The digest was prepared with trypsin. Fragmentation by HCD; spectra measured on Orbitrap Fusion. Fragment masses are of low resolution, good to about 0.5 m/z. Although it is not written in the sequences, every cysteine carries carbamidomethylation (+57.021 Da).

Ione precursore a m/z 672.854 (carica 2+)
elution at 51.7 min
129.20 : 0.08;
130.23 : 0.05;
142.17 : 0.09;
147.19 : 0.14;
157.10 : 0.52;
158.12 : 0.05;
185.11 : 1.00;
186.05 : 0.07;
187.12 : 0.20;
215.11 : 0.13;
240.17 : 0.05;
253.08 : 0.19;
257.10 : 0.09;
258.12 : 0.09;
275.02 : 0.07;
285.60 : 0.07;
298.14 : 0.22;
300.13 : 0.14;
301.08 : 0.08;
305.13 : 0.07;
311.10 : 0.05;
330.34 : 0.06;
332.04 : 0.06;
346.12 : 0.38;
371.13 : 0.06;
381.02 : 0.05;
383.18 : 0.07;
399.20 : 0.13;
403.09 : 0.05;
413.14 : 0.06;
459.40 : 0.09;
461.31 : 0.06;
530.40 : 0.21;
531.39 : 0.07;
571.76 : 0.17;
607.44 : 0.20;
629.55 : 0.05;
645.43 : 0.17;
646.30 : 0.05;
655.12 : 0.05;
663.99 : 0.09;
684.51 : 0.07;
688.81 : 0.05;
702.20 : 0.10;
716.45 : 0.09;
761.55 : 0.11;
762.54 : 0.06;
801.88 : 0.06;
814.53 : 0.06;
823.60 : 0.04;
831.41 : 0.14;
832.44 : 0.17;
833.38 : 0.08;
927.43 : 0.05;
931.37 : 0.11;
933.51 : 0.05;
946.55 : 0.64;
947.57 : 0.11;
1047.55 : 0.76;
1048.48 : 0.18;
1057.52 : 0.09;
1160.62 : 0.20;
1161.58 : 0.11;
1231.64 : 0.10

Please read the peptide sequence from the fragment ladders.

In neutral form, the 2+ precursor at m/z 672.854 has a mass of 1343.693 Da.

y series from the C-terminal end, starting value H2O + H+ (19.018):
y1 147.19: +128.17 = K/Q
y3 346.12: +198.93 = perhaps A + K/Q (order unknown)
y4 459.40: +113.28 = L/I
y5 530.40: +71.00 = A
y6 645.43: +115.03 = D
y7 716.45: +71.02 = A
y8 831.41: +114.96 = D
y9 946.55: +115.14 = D
y10 1047.55: +101.00 = T
y11 1160.62: +113.07 = L/I
y12 1231.64: +71.02 = A
From the last y ion to the whole peptide (MH+): 113.06 = L/I

b fragments, read from the N-terminus, starting with one proton (1.007):
b2 185.11: +184.10 = perhaps A + L/I, or P + S (order unknown)
b3 298.14: +113.03 = L/I
b4 399.20: +101.06 = T
b6 629.55: +230.35 = perhaps D + D, or E + T, or M + V (order unknown)

That gives LALTDDADAL[198.93](K/Q); these steps do not settle the rest. I and L are not distinguished.

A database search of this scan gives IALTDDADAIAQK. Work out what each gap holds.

The gap of 198.93 is AQ, calculated 199.096.
Its calculated mass is 1343.693 Da, and the precursor gives 1343.693.

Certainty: 99%
Peaks accounted for: 147.19 y1, 346.12 y3, 459.40 y4, 530.40 y5, 645.43 y6, 716.45 y7, 831.41 y8, 946.55 y9, 1047.55 y10, 1160.62 y11, 1231.64 y12, 185.11 b2, 298.14 b3, 399.20 b4, 629.55 b6, 129.20 y1-H2O, 257.10 y2-H2O, 814.53 y8-NH3, 607.44 y12-H2O^2, 157.10 a2, 663.99 p-H2O^2, 531.39 y5 iso1, 646.30 y6 iso1, 947.57 y9 iso1, 1048.48 y10 iso1, 1161.58 y11 iso1